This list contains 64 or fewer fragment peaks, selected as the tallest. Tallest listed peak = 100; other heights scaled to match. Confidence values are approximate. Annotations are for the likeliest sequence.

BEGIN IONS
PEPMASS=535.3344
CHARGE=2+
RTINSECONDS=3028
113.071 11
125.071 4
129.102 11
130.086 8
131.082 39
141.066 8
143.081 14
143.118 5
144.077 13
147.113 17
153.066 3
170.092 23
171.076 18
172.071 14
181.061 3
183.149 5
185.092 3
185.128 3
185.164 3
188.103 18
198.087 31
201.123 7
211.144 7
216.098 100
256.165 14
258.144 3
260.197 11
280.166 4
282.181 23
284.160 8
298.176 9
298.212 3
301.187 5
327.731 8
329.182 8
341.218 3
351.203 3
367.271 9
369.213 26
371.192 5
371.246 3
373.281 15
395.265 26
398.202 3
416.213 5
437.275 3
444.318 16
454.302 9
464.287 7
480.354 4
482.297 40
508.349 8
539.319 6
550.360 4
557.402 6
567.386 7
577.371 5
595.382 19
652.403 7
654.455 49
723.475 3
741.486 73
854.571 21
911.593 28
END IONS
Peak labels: 147.113: y1 +K, 260.197: y2 +I, 373.281: y3 +L, 444.318: y4 +A, 557.402: y5 +L, 654.455: y6 +P, 327.731: y6++, 741.486: y7 +S, 371.246: y7++, 854.571: y8 +I, 911.593: y9 +G, 216.098: b2 +(cam)-TG, 329.182: b3 +I, 416.213: b4 +S, 129.102: y1-H2O, 130.086: y1-NH3, 723.475: y7-H2O, 198.087: b2-H2O, 398.202: b4-H2O, 131.082: a1, 188.103: a2, 301.187: a3, 183.149: PL-CO internal, 185.092: SP internal, 185.128: LA internal, 201.123: IS internal, 211.144: PL internal, 258.144: GIS internal, 280.166: ISP-H2O internal, 282.181: PLA internal, 298.176: ISP internal, 298.212: LAL internal, 369.213: SPLA internal, 395.265: PLAL internal, 508.349: PLALI internal
Proposed peptide: (cam)-TGISPLALIK 85%
Modifications: carbamidomethylation on the N-terminus | Chemical formula: C49H88N12O14 | Calculated mass: 1068.6543 Da | Mass error: -0.0 ppm | Bonds covered: 9 of 9 | Source protein: Apolipoprotein B-100 (APOB, P04114) | Location: 220-229 | Precursor neutral mass: 1068.654 Da | Residues whose order the peaks leave open: none

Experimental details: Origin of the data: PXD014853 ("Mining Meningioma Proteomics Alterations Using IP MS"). Species sampled: Homo sapiens. Peptides were produced with trypsin as the protease. Instrument: Q Exactive (fragmentation by HCD).